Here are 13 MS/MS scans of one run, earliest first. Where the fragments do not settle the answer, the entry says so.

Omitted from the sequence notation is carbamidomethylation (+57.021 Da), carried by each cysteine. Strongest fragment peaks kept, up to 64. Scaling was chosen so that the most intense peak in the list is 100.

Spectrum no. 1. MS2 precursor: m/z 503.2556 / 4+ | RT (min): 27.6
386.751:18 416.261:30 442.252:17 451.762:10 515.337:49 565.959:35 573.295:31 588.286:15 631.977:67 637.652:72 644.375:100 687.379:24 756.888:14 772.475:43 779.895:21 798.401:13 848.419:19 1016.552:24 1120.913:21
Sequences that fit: {"VNTHAS(fo)NLEDEKEVLQR": "75%"}
Fragment ions:
416.261 y_3
515.337 y_4
644.375 y_5
772.475 y_6
1016.552 y_8
573.295 y_9^2
779.895 y_13^2
848.419 y_14^2
565.959 y_14^3
637.652 y_16^3
442.252 y_7-H2O^2

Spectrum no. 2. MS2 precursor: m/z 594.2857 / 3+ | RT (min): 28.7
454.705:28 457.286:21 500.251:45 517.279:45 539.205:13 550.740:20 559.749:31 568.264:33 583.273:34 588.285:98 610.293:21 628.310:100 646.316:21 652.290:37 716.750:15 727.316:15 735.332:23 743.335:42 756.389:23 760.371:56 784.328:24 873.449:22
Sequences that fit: {"KEQEIQQLNENLDR and an aluminium ion in place of three protons (+23.958 Da), position not fixed by the fragments": "40%"}
Fragment ions:
517.279 y_4
646.316 y_5
760.371 y_6
873.449 y_7
539.205 b_4
652.290 b_5
454.705 b_7^2
568.264 b_9^2
500.251 y_4-NH3
628.310 y_5-H2O
743.335 y_6-NH3
559.749 b_9-NH3^2
588.285 parent-H2O^3

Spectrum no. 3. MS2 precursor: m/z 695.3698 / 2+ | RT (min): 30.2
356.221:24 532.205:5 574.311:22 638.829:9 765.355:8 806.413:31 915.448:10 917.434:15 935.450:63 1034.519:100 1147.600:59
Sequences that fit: none found

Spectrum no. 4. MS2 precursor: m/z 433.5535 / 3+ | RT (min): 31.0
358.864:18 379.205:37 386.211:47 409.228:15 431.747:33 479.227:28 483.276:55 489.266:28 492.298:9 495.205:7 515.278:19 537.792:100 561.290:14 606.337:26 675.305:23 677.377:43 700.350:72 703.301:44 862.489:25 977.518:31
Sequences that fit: {"DLLEAHIPPGGR, carrying an aluminium ion in place of three protons (+23.958 Da) at an undetermined site": "40%"}
Fragment ions:
386.211 y_4
483.276 y_5
479.227 y_9^2
495.205 b_4
703.301 b_6
675.305 a_6

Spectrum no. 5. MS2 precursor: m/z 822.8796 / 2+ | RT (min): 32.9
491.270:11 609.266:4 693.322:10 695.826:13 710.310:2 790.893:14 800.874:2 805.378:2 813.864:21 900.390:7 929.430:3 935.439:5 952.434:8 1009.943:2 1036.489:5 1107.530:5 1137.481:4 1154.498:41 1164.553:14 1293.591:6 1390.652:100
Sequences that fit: {"H(ox)TPEGATLESDWSAK": "75%"}
Fragment ions:
491.270 y_4
693.322 y_6
935.439 y_8
1036.489 y_9
1107.530 y_10
1164.553 y_11
1293.591 y_12
1390.652 y_13
695.826 y_13^2
609.266 b_6
710.310 b_7
952.434 b_9
1154.498 b_11
805.378 b_8-H2O
813.864 parent-H2O^2

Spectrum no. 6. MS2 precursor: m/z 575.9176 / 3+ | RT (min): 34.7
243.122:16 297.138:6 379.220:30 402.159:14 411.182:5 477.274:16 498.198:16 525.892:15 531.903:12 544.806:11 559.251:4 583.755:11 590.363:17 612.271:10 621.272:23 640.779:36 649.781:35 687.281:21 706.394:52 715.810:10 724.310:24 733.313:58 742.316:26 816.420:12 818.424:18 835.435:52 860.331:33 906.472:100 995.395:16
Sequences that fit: {"GGQGGAGGPGGLGGPMDFGR with an aluminium ion in place of three protons (+23.958 Da); the site is not settled": "40%"}
Fragment ions:
402.159 y_7^2
860.331 y_8
621.272 y_13^2
649.781 y_14^2
742.316 y_17^2
583.755 y_12-H2O^2
612.271 y_13-H2O^2
640.779 y_14-H2O^2
733.313 y_17-H2O^2

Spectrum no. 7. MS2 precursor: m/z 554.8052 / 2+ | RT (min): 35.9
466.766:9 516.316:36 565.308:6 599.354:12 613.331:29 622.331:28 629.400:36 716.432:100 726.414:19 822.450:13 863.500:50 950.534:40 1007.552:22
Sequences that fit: {"TGSFSLVLER": "99%"}
PTMs: none | Calculated monoisotopic mass: 1107.5924 Da | Share of listed intensity explained: 73%
Fragment ions:
516.316 y_4
629.400 y_5
716.432 y_6
863.500 y_7
950.534 y_8
1007.552 y_9
466.766 y_8-H2O^2

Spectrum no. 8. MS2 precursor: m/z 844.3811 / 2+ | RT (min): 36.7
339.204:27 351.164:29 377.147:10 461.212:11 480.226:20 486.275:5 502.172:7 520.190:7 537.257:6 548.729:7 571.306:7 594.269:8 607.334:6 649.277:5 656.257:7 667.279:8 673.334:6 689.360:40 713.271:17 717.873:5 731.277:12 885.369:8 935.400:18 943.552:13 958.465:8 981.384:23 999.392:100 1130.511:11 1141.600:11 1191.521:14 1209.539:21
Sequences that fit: {"SGGGM(ox)GGPGGPGNPLQFGQ": "80%", "SGGGMGGP(ox)GGPGNPLQFGQ": "5%"}
Localization is not certain.
Fragment ions under the best match:
351.164 y_3
689.360 y_6
520.190 b_7
731.277 b_10
885.369 b_12
999.392 b_13
1209.539 b_15
461.212 y_4-H2O
502.172 b_7-H2O
656.257 b_9-H2O
667.279 b_10-CH4SO
713.271 b_10-H2O
935.400 b_13-CH4SO
981.384 b_13-H2O
1191.521 b_15-H2O
339.204 int PLQ

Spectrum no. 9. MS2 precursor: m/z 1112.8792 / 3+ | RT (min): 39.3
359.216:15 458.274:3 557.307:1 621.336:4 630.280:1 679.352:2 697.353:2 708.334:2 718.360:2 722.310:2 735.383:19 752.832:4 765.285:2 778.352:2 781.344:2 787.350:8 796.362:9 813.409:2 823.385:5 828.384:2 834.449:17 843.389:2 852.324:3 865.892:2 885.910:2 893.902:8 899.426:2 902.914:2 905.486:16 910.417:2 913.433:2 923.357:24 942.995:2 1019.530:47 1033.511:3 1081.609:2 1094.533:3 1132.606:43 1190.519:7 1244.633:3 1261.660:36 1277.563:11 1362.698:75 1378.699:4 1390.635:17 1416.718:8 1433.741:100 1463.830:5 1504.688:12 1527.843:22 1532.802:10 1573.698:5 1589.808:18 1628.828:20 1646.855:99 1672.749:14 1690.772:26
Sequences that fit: {"SAEYM(diox)THAPLGSLNSVGGVATEINAVNYVSPR": "85%"}
PTMs: dioxidation on M5 | Calculated monoisotopic mass: 3335.6092 Da | Share of listed intensity explained: 86%
Fragment ions:
458.274 y_4
621.336 y_5
735.383 y_6
834.449 y_7
905.486 y_8
1019.530 y_9
1132.606 y_10
1261.660 y_11
1362.698 y_12
1433.741 y_13
1532.802 y_14
1646.855 y_16
852.324 b_7
923.357 b_8
1190.519 b_11
1277.563 b_12
1390.635 b_13
1504.688 b_14
752.832 b_14^2
796.362 b_15^2
1690.772 b_16
902.914 b_18^2
718.360 y_6-NH3
1244.633 y_11-NH3
1416.718 y_13-NH3
1628.828 y_16-H2O
630.280 b_12-H2O^2
1573.698 b_15-H2O
787.350 b_15-H2O^2
1672.749 b_16-H2O
865.892 b_17-NH3^2
893.902 b_18-H2O^2

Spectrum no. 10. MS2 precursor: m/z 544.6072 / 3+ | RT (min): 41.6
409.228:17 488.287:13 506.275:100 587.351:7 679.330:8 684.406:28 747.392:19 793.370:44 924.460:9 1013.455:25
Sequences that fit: {"AVIELENYGLPFSR with an aluminium ion in place of three protons (+23.958 Da) (unlocalised)": "40%"}
Fragment ions:
506.275 y_4
679.330 b_6
793.370 b_7
1013.455 b_9

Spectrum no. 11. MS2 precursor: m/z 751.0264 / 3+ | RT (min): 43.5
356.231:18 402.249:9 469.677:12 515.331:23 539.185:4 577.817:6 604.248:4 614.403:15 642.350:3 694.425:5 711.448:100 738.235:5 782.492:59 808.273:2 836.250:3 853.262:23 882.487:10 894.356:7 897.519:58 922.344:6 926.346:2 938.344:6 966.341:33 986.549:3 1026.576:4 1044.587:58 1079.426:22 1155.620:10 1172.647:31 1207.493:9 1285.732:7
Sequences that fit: {"ALGEAQDDILQFDAPVLINR, carrying an iron(III) ion in place of three protons (+52.911 Da) at an undetermined site": "90%"}
Fragment ions:
402.249 y_3
515.331 y_4
614.403 y_5
711.448 y_6
356.231 y_6^2
782.492 y_7
897.519 y_8
1044.587 y_9
1172.647 y_10
1285.732 y_11
738.235 b_7
853.262 b_8
966.341 b_9
1079.426 b_10
1207.493 b_11
694.425 y_6-NH3
1026.576 y_9-H2O
1155.620 y_10-NH3
577.817 y_10-H2O^2
938.344 a_9

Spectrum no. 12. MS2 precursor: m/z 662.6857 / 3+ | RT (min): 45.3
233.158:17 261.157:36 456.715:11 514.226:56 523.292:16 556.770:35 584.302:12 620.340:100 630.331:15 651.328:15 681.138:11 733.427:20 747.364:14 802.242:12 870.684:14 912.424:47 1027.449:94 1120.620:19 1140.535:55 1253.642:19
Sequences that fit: {"LFVLDYHDLLLPYVNK, carrying an aluminium ion in place of three protons (+23.958 Da) at an undetermined site": "40%"}
Fragment ions:
523.292 y_4
620.340 y_5
733.427 y_6
261.157 b_2
912.424 b_7
456.715 b_7^2
1027.449 b_8
514.226 b_8^2
1140.535 b_9

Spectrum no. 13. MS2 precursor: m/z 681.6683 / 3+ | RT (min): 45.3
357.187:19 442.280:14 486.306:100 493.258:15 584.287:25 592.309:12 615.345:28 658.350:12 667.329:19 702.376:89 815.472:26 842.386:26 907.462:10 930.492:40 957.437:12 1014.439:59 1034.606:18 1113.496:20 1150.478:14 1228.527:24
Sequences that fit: {"VEIESLFDGVDLSEPLTR, carrying an aluminium ion in place of three protons (+23.958 Da) at an undetermined site": "40%"}
Fragment ions:
486.306 y_4
615.345 y_5
702.376 y_6
815.472 y_7
930.492 y_8
842.386 b_7
1014.439 b_9
1113.496 b_10
1228.527 b_11
592.309 y_11-H2O^2

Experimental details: The sample comes from Arabidopsis thaliana. Conditions of this sample: strain: Col-0; time: 2.5 weeks growth; medium: soil, 16 hour photoperiod. The sample was digested using trypsin. The instrument was Q Exactive.